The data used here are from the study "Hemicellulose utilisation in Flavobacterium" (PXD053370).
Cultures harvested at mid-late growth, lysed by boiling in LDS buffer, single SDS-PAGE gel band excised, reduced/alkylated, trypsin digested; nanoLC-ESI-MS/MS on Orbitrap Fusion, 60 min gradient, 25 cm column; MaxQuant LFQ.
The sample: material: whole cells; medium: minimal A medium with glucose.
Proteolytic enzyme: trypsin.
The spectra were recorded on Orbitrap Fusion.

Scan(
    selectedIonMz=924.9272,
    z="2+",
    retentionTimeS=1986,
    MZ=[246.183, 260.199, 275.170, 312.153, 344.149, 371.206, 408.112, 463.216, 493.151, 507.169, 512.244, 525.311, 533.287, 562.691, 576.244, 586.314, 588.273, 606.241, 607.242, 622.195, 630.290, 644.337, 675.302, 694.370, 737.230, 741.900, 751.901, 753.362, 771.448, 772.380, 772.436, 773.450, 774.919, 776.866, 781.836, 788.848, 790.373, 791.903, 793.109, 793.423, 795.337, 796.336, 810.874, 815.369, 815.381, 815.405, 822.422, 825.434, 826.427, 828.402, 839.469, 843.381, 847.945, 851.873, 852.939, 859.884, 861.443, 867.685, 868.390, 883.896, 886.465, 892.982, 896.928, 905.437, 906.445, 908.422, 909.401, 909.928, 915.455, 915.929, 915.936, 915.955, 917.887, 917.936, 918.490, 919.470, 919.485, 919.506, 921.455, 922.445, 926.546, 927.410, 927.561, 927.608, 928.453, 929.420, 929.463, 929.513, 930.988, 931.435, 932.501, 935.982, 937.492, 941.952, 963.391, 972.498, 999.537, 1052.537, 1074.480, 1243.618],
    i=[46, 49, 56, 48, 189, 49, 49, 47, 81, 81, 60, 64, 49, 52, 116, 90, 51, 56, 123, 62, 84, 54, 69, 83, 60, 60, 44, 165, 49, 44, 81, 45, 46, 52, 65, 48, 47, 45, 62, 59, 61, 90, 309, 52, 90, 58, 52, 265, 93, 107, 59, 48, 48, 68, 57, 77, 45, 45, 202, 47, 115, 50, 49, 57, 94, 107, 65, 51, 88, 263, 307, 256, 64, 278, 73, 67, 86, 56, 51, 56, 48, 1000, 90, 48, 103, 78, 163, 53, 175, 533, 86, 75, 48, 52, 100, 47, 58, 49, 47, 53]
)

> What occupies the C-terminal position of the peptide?
Lysine, symbol K.

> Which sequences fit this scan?
IDDFDEDLDGKYYIK - firm

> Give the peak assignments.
[(260.199, "y2+"), (586.314, "y4+"), (771.448, "y6+"), (886.465, "y7+"), (999.537, "y8+"), (1243.618, "y10+"), (753.362, "y12++"), (810.874, "y13++"), (868.390, "y14++"), (344.149, "b3+"), (606.241, "b5+"), (963.391, "b8+"), (795.337, "b13++"), (851.873, "b14++"), (859.884, "y14-NH3++"), (915.929, "p-H2O++"), (507.169, "int. DFDE")]

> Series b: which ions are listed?
b3, b5, b8, b13 and b14.

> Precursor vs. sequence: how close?
With a calculated m/z of 924.9305, the error comes to -3.6 ppm.

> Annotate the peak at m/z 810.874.
m/z 810.874 = y13++; the last 13 residues (DFDEDLDGKYYIK), charge 2+.

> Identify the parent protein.
DUF2805 domain containing protein (NU08_3707, A0A444VVG5, Flavobacterium anhuiense), residues 74 to 88; it is shared, with other genes numbering 1.